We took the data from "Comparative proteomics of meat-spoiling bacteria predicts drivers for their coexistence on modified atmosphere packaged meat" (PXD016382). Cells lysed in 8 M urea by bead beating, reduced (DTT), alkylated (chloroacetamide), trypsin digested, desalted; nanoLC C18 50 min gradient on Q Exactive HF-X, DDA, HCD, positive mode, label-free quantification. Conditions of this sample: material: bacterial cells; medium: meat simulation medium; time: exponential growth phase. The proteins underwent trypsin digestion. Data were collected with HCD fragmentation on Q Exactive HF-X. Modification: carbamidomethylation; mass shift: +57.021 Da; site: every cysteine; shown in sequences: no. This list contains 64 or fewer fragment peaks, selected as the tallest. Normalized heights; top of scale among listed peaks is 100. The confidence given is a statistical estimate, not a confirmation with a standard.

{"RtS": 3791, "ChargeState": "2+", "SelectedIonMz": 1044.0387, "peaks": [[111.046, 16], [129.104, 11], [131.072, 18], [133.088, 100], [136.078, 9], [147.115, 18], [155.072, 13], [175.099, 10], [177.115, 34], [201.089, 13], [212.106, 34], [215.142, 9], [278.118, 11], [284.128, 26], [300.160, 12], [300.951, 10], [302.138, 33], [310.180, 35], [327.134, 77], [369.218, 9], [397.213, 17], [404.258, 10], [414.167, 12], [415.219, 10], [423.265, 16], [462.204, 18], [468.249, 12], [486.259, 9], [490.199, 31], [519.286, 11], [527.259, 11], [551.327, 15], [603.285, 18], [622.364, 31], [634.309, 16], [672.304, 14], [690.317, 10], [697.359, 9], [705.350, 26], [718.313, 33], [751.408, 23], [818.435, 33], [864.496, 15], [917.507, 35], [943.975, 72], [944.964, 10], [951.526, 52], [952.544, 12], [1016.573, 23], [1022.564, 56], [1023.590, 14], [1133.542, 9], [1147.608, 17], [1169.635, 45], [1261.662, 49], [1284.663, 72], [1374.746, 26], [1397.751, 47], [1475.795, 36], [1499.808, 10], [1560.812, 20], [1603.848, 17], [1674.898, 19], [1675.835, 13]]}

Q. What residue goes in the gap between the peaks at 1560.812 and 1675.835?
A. A residue mass of 115.027, that of aspartate (D), matches the observed gap of 115.023.

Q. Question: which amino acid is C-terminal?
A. Lysine, K.

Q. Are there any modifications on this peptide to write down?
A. No reportable modification.

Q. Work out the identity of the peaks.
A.
- 129.10: y1-H2O
- 136.08: Imm-Y
- 147.12: y1
- 310.18: y2
- 327.13: internal PND
- 414.17: internal SPND
- 423.27: y3
- 490.20: internal PNDY
- 551.33: y4
- 603.29: internal PNDYL
- 622.36: y5
- 672.30: b6-H2O
- 690.32: b6
- 718.31: internal PNDYLD
- 751.41: y6
- 864.50: y7
- 943.98: y16^2
- 951.53: y8
- 1022.56: y9
- 1169.64: y10
- 1284.66: y11
- 1397.75: y12
- 1560.81: y13
- 1675.84: y14

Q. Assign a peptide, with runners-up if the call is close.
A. LSPNDYLDFASLEAQIYK
Estimated probability: 99%

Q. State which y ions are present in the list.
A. y1, y2, y3, y4, y5, y6, y7, y8, y9, y10, y11, y12, y13, y14 and y16.

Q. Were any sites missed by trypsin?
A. Zero missed sites.